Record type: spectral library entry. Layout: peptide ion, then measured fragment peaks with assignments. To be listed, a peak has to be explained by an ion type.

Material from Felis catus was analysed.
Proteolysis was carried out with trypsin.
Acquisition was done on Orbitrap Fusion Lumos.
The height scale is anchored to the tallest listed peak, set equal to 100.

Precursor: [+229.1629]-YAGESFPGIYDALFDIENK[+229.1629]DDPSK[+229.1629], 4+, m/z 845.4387
120.080	44 (imm(F))
136.075	22 (imm(Y))
155.081	21 (internal PG)
230.169	43 (intact tag)
268.164	16 (internal PGI)
279.096	11 (internal YD)
280.682	11 (y3²⁺)
350.134	11 (internal YDA)
376.275	45 (y1)
546.255	31 (internal PGIYD)
560.359	93 (y3)
622.342	11 (a4)
631.360	13 (y7²⁺)
650.333	20 (b4)
675.387	17 (y4)
695.881	14 (y8²⁺)
719.356	20 (b5-H2O)
737.365	56 (b5)
752.423	33 (y9²⁺)
809.937	38 (y10²⁺)
856.437	34 (a6)
866.424	22 (b6-H2O)
883.470	75 (y11²⁺)
884.433	100 (b6)
940.010	27 (y12²⁺)
975.535	13 (y13²⁺)
1033.042	18 (y14²⁺)
1038.506	50 (b8)
1114.573	23 (y15²⁺)
1151.589	16 (b9)
Confidence: 99%